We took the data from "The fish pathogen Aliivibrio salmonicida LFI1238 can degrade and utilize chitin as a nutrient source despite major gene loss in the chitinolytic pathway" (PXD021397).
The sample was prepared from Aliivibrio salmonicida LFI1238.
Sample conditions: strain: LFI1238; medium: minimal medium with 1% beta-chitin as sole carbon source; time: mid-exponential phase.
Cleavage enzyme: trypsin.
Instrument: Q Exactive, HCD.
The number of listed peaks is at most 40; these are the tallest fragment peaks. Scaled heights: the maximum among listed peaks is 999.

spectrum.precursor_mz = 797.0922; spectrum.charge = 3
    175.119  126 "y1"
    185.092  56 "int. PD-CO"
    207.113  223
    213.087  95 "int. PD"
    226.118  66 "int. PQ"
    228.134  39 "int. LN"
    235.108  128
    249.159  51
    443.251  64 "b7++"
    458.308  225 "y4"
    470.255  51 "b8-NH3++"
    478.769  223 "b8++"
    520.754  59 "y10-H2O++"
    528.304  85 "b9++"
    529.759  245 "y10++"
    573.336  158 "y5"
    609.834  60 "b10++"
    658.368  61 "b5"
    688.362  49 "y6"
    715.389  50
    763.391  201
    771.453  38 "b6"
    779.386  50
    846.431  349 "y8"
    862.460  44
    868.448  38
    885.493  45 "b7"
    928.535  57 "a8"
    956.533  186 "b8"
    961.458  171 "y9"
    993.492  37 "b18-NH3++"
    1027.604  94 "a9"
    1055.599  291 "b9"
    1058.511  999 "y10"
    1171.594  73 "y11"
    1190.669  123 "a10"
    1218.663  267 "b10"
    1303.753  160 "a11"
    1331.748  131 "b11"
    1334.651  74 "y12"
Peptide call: YRLPQLNAVYIPDGTDDALVR
Probability correct: 0.99
Chemical formula: C107H169N29O33
Precursor error: +4.6 ppm
Intensity explained: 86%
Residues whose order the peaks leave open: Y1-Q5, G14-T15, A18-V20